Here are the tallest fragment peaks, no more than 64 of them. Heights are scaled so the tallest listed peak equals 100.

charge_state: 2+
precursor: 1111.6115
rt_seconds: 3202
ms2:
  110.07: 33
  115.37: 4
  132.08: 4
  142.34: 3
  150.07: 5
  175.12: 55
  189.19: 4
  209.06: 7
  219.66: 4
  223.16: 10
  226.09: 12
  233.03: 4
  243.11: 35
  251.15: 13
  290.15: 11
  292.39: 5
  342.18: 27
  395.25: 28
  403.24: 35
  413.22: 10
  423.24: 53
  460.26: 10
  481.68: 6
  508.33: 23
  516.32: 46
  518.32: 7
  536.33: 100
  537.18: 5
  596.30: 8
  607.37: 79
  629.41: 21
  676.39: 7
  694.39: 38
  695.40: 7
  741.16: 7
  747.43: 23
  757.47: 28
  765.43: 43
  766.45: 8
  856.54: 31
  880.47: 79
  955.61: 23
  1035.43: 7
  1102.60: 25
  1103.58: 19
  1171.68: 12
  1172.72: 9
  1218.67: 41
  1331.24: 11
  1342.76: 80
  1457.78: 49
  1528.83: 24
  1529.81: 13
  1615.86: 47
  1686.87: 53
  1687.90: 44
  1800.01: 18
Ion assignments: immonium H 110.07; y1 175.12; int. LH-CO 223.16; int. ANG 243.11; int. LH 251.15; y2 290.15; a4 395.25; y3 403.24; b4 423.24; a5 508.33; y4 516.32; b5-H2O 518.32; b5 536.33; b6 607.37; y5 629.41; b7-H2O 676.39; b7 694.39; b8-H2O 747.43; y6 757.47; b8 765.43; y7 856.54; y8 955.61; p-NH3 2+ 1102.60; y10 1171.68; y12 1342.76; b17-H2O 1687.90
Peptide call: TALHLASANGNSEVVQLLLDR isolated at M+1
Assignment confidence: strong, 90%
Alternative assignments: none
Mods: none
Matched intensity: 64%
Cleavages seen: 15 of 20

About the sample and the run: The biological source of the sample is Homo sapiens. The protein sample was treated with trypsin for digestion. The experiment used HCD for fragmentation.